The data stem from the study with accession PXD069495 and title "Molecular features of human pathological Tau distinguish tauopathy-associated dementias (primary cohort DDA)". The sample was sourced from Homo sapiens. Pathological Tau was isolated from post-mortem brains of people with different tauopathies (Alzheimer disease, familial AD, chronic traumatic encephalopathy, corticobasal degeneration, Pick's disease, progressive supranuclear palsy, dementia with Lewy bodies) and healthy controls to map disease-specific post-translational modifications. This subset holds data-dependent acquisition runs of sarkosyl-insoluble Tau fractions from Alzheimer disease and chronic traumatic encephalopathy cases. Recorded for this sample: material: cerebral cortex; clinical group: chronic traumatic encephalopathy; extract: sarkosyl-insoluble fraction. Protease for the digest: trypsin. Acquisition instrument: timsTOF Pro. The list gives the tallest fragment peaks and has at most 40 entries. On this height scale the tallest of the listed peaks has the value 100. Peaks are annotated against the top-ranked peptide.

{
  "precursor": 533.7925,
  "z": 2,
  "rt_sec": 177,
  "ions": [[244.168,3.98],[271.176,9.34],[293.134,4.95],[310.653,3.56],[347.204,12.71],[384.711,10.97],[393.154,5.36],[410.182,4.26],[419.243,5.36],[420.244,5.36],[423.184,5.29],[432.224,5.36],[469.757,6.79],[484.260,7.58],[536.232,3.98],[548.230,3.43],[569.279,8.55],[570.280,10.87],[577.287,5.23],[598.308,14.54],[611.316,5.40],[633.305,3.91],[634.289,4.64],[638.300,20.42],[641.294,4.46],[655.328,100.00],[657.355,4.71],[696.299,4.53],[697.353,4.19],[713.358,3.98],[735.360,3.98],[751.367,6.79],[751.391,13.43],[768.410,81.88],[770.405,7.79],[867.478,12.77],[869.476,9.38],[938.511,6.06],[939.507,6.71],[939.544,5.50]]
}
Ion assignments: y3 347.204; y4 484.260; y5 598.308; y6 655.328; y7 768.410; y7^2 384.711; y8 867.478; y9 938.511; y9^2 469.757; y6-NH3 638.300; y7-NH3 751.391; y9 13C 939.507
Candidates:
- GAAVLGNHTAR [99%]
Modifications: none
Intensity explained: 66%
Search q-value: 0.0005
Taxon: Homo sapiens
Precursor neutral mass: 1065.570 Da